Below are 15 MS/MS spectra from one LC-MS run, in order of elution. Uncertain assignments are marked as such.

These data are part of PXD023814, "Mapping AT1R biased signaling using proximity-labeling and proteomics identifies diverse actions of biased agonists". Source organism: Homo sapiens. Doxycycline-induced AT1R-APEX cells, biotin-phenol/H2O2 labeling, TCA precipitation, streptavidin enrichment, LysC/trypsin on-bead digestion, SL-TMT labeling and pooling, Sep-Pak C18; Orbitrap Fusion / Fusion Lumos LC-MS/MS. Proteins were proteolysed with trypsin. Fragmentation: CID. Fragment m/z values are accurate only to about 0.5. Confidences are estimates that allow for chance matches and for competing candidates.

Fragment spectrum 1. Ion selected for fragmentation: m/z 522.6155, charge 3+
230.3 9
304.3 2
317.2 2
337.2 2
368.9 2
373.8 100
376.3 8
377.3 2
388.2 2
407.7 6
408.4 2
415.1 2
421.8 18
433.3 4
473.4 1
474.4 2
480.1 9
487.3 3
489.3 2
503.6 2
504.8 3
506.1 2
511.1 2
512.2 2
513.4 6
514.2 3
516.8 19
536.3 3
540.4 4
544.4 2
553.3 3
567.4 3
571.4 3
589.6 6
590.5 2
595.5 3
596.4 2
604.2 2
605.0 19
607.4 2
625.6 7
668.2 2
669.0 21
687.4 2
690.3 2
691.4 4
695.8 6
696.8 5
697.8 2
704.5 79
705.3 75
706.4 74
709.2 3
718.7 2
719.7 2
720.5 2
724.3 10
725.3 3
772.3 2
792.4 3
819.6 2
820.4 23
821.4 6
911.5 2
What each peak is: y_1 +K[TMT6plex] at 376.3 | y_2 +G at 433.3 | y_4 +YQ at 724.3 | y_7 2+ +GFE[Cation:Na] at 540.4 | y_9 2+ +AV at 625.6 | b_1 +[TMT6plex]-S at 317.2 | b_2 +A at 388.2 | b_3 +V at 487.3 | b_5 +GF at 691.4 | b_6 2+ +E[Cation:Na] at 421.8 | b_8 2+ +YQ at 567.4 | prec-H2O 3+ at 516.8 | y_1 isotope at 377.3 | y_4 isotope at 725.3
Top candidate: [TMT6plex]-SAVGFEYQGK[TMT6plex] + a sodium ion in place of a proton (+21.982 Da) (site open)
ID confidence: 40%

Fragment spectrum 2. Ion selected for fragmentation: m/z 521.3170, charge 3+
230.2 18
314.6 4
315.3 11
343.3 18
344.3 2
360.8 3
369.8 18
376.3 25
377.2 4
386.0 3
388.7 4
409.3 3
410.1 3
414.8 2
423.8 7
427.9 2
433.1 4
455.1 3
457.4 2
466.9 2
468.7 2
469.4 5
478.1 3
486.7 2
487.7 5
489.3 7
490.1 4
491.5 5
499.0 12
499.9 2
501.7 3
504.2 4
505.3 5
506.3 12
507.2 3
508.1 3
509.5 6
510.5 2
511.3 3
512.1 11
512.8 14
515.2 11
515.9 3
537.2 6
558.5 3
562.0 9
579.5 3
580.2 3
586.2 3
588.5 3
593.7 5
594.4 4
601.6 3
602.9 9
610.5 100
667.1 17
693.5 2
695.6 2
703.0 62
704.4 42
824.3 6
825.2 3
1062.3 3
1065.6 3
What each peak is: none made
Top candidate: no peptide assigned

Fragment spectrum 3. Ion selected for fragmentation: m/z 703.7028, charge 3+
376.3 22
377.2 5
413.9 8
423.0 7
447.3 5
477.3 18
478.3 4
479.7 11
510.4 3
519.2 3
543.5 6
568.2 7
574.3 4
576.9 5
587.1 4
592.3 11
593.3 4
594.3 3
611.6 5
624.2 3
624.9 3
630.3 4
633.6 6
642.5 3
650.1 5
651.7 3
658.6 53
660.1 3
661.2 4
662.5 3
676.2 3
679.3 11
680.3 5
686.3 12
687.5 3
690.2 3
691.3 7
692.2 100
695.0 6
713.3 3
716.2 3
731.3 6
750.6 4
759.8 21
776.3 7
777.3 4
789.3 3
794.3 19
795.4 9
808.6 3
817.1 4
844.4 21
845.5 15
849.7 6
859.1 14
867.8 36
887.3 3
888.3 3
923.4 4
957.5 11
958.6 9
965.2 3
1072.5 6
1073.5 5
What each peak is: y_1 +K[TMT6plex] at 376.3 | y_2 +T at 477.3 | y_3 +D at 592.3 | y_4 +S at 679.3 | y_5 +D at 794.3 | y_6 +E at 923.4 | y_7 2+ +N at 519.2 | b_4 at 630.3 | b_5 +T at 731.3 | b_6 +I at 844.4 | b_7 +L at 957.5 | b_7 2+ at 479.7 | b_8 +D at 1072.5 | b_10 2+ +NE at 658.6 | b_12 2+ +DS at 759.8 | b_14 2+ +DT at 867.8 | y_3-H2O at 574.3 | b_5-H2O at 713.3 | y_1 isotope at 377.2 | y_2 isotope at 478.3 | y_3 isotope at 593.3 | y_4 isotope at 680.3 | y_5 isotope at 795.4
Top candidate: [TMT6plex]-ALESTILDNEDSDTK[TMT6plex]
ID confidence: 99%
Precursor mass error: -1.2 ppm
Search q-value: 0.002
Protein: Excitatory amino acid transporter 3 (SLC1A1, P43005)
Protein positions: 486-500

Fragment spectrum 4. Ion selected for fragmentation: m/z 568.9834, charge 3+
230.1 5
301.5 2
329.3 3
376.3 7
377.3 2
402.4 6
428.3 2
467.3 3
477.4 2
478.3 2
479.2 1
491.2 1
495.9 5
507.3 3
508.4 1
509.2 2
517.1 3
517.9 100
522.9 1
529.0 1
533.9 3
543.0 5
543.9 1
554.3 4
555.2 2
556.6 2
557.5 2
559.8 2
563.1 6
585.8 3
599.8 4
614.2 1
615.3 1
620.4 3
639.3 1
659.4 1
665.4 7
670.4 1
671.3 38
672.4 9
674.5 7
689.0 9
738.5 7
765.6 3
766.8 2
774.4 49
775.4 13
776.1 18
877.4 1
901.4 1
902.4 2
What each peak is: none made
Top candidate: none found

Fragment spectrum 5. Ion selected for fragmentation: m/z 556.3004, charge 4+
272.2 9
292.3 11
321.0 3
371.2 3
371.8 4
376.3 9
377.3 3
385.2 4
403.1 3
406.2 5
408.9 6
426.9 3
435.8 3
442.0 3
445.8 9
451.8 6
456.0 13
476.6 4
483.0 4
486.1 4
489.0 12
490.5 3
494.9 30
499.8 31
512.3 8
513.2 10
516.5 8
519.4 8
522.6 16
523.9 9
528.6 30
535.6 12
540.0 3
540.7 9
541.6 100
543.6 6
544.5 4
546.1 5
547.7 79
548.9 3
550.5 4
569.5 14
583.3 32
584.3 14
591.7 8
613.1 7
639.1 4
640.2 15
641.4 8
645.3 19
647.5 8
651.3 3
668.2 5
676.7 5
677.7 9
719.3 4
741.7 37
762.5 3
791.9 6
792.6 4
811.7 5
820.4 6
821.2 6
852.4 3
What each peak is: y_2 +PR at 272.2 | y_3 +L at 385.2 | y_5 +PT at 583.3 | y_5 2+ at 292.3 | y_6 +G at 640.2 | y_9 2+ +QET at 499.8 | b_6 2+ at 456.0 | b_7 2+ +L at 512.3 | b_11 2+ at 741.7 | b_8 2+ or b_3 at 569.5 | y_5 isotope at 584.3 | y_6 isotope at 641.4
Top candidate: [TMT6plex]-MHALEVLNSQETGPTLPR
ID confidence: 99%
Precursor mass error: -0.1 ppm
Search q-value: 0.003
Protein: Protein enabled homolog (ENAH, Q8N8S7)
Protein positions: 105-122

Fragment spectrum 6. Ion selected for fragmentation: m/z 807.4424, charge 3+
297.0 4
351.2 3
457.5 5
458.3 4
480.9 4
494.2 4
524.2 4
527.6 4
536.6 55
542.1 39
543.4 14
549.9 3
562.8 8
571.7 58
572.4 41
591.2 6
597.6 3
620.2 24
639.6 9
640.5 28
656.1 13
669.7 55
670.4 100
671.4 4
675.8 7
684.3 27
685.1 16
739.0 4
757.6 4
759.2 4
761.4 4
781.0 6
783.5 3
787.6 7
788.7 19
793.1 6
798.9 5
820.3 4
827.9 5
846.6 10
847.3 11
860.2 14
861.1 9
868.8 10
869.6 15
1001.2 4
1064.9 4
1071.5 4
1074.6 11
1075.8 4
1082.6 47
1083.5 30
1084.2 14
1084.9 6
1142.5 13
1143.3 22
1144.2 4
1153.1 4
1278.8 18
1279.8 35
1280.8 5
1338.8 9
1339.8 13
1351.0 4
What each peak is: y_6 at 684.3 | y_7 +V at 783.5 | y_10 +PTT at 1082.6 | y_10 2+ at 542.1 | y_12 +PV at 1278.8 | b_5 at 759.2 | b_6 +S at 846.6 | b_8 +PQ at 1071.5 | b_8 2+ at 536.6 | b_9 +A at 1142.5 | b_9 2+ at 571.7 | b_10 2+ +P at 620.2 | b_11 +V at 1338.8 | b_11 2+ at 669.7 | b_15 2+ at 868.8 | b_15-H2O 2+ at 860.2 | y_10 isotope at 1083.5
Top candidate: [TMT6plex]-HSGTFSPQAPVPTTVPVVDVR
ID confidence: 90%
Precursor mass error: -0.4 ppm
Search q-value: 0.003
Protein: Serine/threonine-protein kinase N2 (PKN2, Q16513)
Protein positions: 530-550

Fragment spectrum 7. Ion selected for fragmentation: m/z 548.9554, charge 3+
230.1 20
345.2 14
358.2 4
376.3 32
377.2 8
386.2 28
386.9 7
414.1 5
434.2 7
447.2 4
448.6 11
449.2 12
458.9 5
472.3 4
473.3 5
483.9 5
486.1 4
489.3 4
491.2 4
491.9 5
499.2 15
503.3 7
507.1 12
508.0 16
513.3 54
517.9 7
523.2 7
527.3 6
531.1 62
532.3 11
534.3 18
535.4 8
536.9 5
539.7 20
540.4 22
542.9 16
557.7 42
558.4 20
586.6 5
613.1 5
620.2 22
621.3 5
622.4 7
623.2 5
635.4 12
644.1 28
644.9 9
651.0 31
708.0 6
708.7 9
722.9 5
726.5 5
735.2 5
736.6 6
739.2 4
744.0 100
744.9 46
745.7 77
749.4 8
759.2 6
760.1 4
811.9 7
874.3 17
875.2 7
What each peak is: y_1 +K[TMT6plex] at 376.3 | y_2 +M at 507.1 | y_3 +L at 620.2 | y_4 +E at 749.4 | y_7 2+ +TLE[Cation:Na] at 557.7 | y_8 2+ +E at 622.4 | y_9 2+ +G at 651.0 | b_1 +[TMT6plex]-D at 345.2 | b_3 +GE at 531.1 | b_6 2+ +TLE[Cation:Na] at 448.6 | b_7 2+ +E at 513.3 | b_9 2+ +LM at 635.4 | y_1-H2O at 358.2 | a_3 at 503.3 | prec-H2O 3+ at 542.9 | y_1 isotope at 377.2 | b_3 isotope at 532.3 | y_3 isotope at 621.3
Top candidate: [TMT6plex]-DGETLEELMK[TMT6plex] with a sodium ion in place of a proton (+21.982 Da) (unlocalised)
ID confidence: 90%
Protein: Plastin-3 (PLS3, P13797)
Protein positions: 257-266

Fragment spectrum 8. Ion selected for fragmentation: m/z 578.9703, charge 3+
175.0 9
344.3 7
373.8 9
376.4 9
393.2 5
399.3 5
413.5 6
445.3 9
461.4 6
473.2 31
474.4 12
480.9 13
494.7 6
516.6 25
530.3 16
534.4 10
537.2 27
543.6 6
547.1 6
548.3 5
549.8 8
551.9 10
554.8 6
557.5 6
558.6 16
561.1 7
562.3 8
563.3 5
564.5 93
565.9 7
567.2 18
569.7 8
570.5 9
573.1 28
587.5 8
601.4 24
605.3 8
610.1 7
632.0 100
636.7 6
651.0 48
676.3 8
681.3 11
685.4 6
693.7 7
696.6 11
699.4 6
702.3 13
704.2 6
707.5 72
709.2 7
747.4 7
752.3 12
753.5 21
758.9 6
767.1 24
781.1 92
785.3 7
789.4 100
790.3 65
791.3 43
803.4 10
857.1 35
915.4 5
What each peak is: none made
Top candidate: unknown

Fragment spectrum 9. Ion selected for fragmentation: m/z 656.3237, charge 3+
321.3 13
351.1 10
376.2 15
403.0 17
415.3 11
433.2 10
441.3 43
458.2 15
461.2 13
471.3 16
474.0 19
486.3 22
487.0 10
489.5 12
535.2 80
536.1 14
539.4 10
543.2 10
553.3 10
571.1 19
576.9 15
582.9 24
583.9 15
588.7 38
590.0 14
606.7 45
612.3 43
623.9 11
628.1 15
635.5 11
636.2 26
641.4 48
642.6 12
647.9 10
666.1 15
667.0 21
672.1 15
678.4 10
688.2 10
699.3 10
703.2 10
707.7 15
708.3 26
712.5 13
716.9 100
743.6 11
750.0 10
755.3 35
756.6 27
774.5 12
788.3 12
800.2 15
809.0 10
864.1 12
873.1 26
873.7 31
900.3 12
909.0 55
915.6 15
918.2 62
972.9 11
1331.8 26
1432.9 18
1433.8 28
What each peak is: y_3 +FAN at 351.1 | y_5 +PS at 535.2 | y_6 +T at 636.2 | b_2 +[TMT6plex]-LQ at 471.3 | b_4 +GI at 641.4 | b_5 +N at 755.3 | b_6 +C[Carbamidomethyl] at 915.6 | b_10 at 1331.8 | b_11 +T at 1432.9 | b_11 2+ at 716.9 | b_13 2+ +PS at 809.0 | b_15 2+ +FA at 918.2 | b_14-H2O 2+ at 873.7 | b_15-H2O 2+ at 909.0 | y_5 isotope at 536.1
Top candidate: [TMT6plex]-LQGINC[Carbamidomethyl]GPDFTPSFAN
ID confidence: 99%
Precursor mass error: +1.8 ppm
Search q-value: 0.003
Protein: Eukaryotic translation initiation factor 4 gamma 1 (EIF4G1, Q04637)
Protein positions: 657-672

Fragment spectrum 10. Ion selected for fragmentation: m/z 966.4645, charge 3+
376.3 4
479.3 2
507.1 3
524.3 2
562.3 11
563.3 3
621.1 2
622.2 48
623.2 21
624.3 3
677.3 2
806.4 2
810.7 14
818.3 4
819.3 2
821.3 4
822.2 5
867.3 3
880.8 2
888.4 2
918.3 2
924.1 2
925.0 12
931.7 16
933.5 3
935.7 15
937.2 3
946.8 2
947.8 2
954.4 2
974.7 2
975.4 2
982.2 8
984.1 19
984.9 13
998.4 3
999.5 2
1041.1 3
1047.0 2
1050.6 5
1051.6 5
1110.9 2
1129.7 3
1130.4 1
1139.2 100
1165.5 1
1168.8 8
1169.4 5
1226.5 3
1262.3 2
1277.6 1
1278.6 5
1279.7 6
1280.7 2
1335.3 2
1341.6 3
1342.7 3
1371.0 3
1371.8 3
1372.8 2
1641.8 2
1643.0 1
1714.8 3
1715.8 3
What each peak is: y_1 +K[TMT6plex] at 376.3 | y_3 +SV at 562.3 | y_7 at 1050.6 | y_9 +ID at 1278.6 | y_12 2+ +PED[Cation:Na] at 821.3 | y_15 2+ +PPM at 984.1 | b_2 +[TMT6plex]-NY at 507.1 | b_3 +D at 622.2 | b_5 +PV at 818.3 | b_6 +L at 931.7 | b_12 2+ at 810.7 | b_15 2+ +IDD at 982.2 | b_18 2+ +EED at 1168.8 | y_18-H2O 2+ at 1129.7 | b_13-H2O at 1714.8 | y_14 2+ or y_6 at 935.7 | y_3 isotope at 563.3 | b_3 isotope at 623.2 | b_5 isotope at 819.3
Top candidate: [TMT6plex]-NYDPVLPPMPEDIDDEEDSVK[TMT6plex] plus a sodium ion in place of a proton (+21.982 Da), site not determined
ID confidence: 90%
Protein: MAGUK p55 subfamily member 7 (MPP7, Q5T2T1)
Protein positions: 118-138

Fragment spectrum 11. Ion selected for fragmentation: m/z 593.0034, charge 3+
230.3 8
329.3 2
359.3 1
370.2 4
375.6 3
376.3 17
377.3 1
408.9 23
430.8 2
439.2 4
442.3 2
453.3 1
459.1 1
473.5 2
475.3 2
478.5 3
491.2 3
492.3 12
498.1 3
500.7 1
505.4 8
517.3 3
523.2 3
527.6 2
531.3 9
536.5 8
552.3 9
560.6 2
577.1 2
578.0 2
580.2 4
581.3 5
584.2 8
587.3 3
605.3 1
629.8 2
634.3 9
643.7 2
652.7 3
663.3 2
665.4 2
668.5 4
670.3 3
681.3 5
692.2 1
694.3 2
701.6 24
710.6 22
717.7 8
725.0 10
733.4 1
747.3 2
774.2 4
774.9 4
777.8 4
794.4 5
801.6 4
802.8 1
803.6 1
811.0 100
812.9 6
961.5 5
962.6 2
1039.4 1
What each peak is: y_1 +K[TMT6plex] at 376.3 | y_2 +D at 491.2 | y_5 +GFV at 794.4 | y_9 2+ at 668.5 | y_10 2+ +L at 725.0 | b_2 +[TMT6plex]-VL at 442.3 | b_6 2+ at 492.3 | b_10 2+ at 701.6 | y_1 isotope at 377.3
Top candidate: [TMT6plex]-VLYQVEGFVDK[TMT6plex], carrying a sodium ion in place of a proton (+21.982 Da) at an undetermined site
ID confidence: 40%

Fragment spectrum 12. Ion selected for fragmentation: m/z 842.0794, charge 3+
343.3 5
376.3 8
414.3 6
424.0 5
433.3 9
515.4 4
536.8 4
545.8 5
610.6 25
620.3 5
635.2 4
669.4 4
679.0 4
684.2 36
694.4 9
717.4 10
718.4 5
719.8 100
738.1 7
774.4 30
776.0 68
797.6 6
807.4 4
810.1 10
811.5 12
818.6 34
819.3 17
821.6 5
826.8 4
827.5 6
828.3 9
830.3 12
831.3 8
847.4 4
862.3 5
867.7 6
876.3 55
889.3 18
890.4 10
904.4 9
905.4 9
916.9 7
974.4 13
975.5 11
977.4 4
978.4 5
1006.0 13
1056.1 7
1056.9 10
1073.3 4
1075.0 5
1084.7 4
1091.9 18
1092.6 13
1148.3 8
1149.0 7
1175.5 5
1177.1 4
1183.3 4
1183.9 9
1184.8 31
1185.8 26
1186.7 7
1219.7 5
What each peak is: none made
Top candidate: none found

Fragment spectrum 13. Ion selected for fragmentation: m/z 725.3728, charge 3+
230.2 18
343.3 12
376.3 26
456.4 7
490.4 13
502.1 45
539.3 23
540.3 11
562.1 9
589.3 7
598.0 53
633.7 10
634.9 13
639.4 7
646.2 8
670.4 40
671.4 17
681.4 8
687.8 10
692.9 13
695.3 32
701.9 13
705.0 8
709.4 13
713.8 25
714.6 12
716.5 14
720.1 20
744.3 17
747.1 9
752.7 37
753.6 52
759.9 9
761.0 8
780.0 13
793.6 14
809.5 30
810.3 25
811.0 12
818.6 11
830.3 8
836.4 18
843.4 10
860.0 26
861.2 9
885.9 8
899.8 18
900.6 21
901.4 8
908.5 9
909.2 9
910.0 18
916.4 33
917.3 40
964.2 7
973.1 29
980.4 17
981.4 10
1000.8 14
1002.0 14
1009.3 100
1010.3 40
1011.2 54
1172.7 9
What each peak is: none made
Top candidate: unassigned

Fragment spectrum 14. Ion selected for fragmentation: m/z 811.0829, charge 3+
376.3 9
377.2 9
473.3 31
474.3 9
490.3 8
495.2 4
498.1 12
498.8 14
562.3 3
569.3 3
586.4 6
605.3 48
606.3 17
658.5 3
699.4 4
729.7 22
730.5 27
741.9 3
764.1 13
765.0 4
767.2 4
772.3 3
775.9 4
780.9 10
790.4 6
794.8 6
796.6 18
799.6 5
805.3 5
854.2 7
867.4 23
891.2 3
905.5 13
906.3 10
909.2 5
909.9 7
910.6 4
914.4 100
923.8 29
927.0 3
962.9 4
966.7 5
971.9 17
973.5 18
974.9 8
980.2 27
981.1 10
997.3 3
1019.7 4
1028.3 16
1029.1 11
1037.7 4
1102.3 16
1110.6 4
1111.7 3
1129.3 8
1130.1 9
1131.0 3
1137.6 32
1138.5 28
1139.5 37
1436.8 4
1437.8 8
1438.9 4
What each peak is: y_1 +K[TMT6plex] at 376.3 | y_2 +P at 473.3 | y_3 +L at 586.4 | y_4 +L at 699.4 | y_6 +C[Carbamidomethyl]N at 973.5 | y_7 +D[Cation:Na] at 1110.6 | y_11 2+ at 764.1 | y_15 2+ at 971.9 | y_16 2+ +L at 1028.3 | b_1 +[TMT6plex]-F at 377.2 | b_2 +L at 490.3 | b_3 +D at 605.3 | b_6 +GNE at 905.5 | b_8 +MT at 1137.6 | b_11 2+ +LAD[Cation:Na] at 729.7 | b_13 2+ +C[Carbamidomethyl]N at 867.4 | b_14 2+ +L at 923.8 | b_15 2+ +L at 980.2 | y_14 2+ or b_14-H2O 2+ at 914.4 | y_2 isotope at 474.3 | b_3 isotope at 606.3 | b_6 isotope at 906.3 | y_7 isotope at 1111.7 | b_8 isotope at 1138.5
Top candidate: [TMT6plex]-FLDGNEMTLADC[Carbamidomethyl]NLLPK[TMT6plex] and a sodium ion in place of a proton (+21.982 Da), position not fixed by the fragments
ID confidence: 90%
Protein: Chloride intracellular channel protein 4 (CLIC4, Q9Y696)
Protein positions: 178-194

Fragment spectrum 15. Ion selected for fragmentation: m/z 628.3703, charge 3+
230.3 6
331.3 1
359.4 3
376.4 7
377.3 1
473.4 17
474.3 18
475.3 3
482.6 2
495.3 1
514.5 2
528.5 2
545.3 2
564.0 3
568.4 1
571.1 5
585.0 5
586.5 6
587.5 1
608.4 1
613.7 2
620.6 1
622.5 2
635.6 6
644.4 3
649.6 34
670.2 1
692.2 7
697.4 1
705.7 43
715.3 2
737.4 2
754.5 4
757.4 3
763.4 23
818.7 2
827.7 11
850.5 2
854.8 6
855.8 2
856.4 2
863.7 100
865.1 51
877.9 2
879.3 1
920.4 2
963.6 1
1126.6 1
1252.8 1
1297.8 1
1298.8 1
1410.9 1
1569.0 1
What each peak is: y_1 +K[TMT6plex] at 376.4 | y_2 +P at 473.4 | y_3 +I at 586.5 | y_5 +LE[Cation:Na] at 850.5 | y_7 2+ +YL at 564.0 | y_10 2+ +AVL at 705.7 | y_11 2+ +D at 763.4 | b_2 +[TMT6plex]-ED at 474.3 | b_3 +A at 545.3 | b_4 +V at 644.4 | b_5 +L at 757.4 | b_9 at 1297.8 | b_9 2+ at 649.6 | b_10 +I at 1410.9 | y_1 isotope at 377.3 | b_2 isotope at 475.3 | y_3 isotope at 587.5 | b_9 isotope at 1298.8
Top candidate: [TMT6plex]-EDAVLYLLEIPK[TMT6plex] plus a sodium ion in place of a proton (+21.982 Da), site not determined
ID confidence: 90%
Protein: Tight junction protein 2 (TJP2, Q9UDY2)
Protein positions: 569-580